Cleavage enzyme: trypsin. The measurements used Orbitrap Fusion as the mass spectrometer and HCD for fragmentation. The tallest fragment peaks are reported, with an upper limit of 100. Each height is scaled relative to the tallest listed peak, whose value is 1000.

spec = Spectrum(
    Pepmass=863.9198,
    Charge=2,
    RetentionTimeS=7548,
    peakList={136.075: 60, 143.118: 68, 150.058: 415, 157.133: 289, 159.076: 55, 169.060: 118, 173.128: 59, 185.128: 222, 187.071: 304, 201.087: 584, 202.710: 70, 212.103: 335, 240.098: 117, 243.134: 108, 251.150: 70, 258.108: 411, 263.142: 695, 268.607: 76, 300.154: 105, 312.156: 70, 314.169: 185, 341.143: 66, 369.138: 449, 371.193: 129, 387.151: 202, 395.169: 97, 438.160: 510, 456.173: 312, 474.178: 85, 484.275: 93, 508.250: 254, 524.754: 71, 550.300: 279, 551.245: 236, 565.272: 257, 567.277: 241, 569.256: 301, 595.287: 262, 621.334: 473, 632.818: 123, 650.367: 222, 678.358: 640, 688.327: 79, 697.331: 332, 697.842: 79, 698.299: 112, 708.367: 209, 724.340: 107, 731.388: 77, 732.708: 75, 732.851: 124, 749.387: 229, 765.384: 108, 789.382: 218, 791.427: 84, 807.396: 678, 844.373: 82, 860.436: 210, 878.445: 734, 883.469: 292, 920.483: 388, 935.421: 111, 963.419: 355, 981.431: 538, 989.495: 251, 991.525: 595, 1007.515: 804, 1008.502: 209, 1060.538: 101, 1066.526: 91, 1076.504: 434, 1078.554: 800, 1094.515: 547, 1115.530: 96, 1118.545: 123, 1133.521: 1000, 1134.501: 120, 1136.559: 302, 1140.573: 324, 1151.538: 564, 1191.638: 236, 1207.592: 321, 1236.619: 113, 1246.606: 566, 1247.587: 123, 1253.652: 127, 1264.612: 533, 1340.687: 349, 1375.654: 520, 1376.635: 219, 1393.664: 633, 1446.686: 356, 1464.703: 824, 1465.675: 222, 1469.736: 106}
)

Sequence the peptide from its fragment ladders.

Precursor m/z 863.9198 at 2+ works out to 1725.825 Da neutral mass.

In the y series, reading runs from the C-terminus and begins at water plus a proton (19.018):
y1 150.058: +131.040 = M
y2 263.142: +113.084 = L/I
y? 883.469: +620.327 = a gap that this step does not resolve
y? 1140.573: +257.104 = a mass that would fit A + W, or E + Q
y? 1253.652: +113.079 = L/I
y? 1340.687: +87.035 = S
y? 1469.736: +129.049 = E
From the final y ion to the full peptide (MH+): 257.10 = a mass that would fit C(+57.02) + P, or E + Q

b-ion ladder, read starting at the N-terminus, from a single proton (1.007):
b? 187.071: +186.064 = a mass that would fit W, or A + D, or E + G
b? 258.108: +71.037 = A
b? 387.151: +129.043 = E
b? 474.178: +87.027 = S
b? 844.373: +370.195 = a gap that this step does not resolve
b? 981.431: +137.058 = H
b? 1094.515: +113.084 = L/I
b? 1151.538: +57.023 = G
b? 1264.612: +113.074 = L/I
b? 1393.664: +129.052 = E
b? 1464.703: +71.039 = A
Last b ion to MH+ minus water: 244.12 = a mass that would fit F + P, or L/I + M

Result: {186.064}AESL{257.104}HLGLEALM, incomplete where a mass is shown. Mass does not tell L from I, so L stands for either.

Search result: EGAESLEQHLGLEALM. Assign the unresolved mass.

186.064 = EG (calculated 186.064)
257.104 = EQ (calculated 257.101)
Whole peptide: calculated 1725.824 Da, measured 1725.825.

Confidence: 0.99
Fragment matches: 150.058 is y1, 157.133 is internal AL-28, 159.076 is a2, 169.060 is b2-18, 185.128 is internal AL, 187.071 is b2, 201.087 is internal AE, 240.098 is b3-18, 243.134 is internal LE, 251.150 is internal HL, 258.108 is b3, 263.142 is y2, 300.154 is internal GLE, 314.169 is internal LEA, 369.138 is b4-18, 371.193 is internal LEQ, 387.151 is b4, 395.169 is internal EQH, 456.173 is b5-18, 474.178 is b5, 508.250 is internal LEQH, 569.256 is b6-18, 632.818 is b12^2, 688.327 is b13-18^2, 697.331 is b13^2, 698.299 is b7-18, 724.340 is b14-17^2, 732.851 is b14^2, 789.382 is b15^2, 844.373 is b8, 883.469 is y8, 963.419 is b9-18, 981.431 is b9, 1076.504 is b10-18, 1094.515 is b10, 1133.521 is b11-18, 1134.501 is b11-17, 1140.573 is y10, 1151.538 is b11, 1236.619 is y11-17, 1246.606 is b12-18, 1247.587 is b12-17, 1253.652 is y11, 1264.612 is b12, 1340.687 is y12, 1375.654 is b13-18, 1376.635 is b13-17, 1393.664 is b13, 1446.686 is b14-18, 1464.703 is b14, 1469.736 is y13